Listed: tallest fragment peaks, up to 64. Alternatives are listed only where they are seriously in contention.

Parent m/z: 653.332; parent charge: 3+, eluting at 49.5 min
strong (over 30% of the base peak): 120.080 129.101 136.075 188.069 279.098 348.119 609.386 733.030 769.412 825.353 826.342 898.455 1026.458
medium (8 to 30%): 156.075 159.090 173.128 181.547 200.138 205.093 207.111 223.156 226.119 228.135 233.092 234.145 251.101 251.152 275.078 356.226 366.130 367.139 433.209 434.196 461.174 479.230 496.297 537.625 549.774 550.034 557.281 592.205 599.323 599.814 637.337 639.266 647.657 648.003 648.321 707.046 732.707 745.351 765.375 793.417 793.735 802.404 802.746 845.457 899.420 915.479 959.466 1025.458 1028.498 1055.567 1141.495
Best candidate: KNLLFNDNTEC[Carbamidomethyl]LARLH
Posterior probability: 0.99
PTMs: carbamidomethylation on C11; Theoretical neutral mass: 1956.9840 Da; Share of listed intensity explained: 19%; Backbone bonds with an ion: 8 of 15; Protein's organism: Homo sapiens
Matched peaks: 120.08 imm. F | 156.08 y1 | 226.12 b2-NH3 | 251.15 y2-H2O | 356.23 b3 | 496.30 y4 | 557.28 y9^2 | 609.39 y5 | 647.66 precursor-NH3^3 | 745.35 y12^2 | 769.41 y6 | 845.46 b7 | 898.46 y7

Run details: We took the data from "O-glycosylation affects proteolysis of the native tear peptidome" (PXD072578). Origin (species): Homo sapiens. Sample conditions: material: tear fluid; extract: endogenous peptides (10 kDa filtrate). No protease was added before measurement. Recorded with HCD fragmentation (instrument: Orbitrap Eclipse).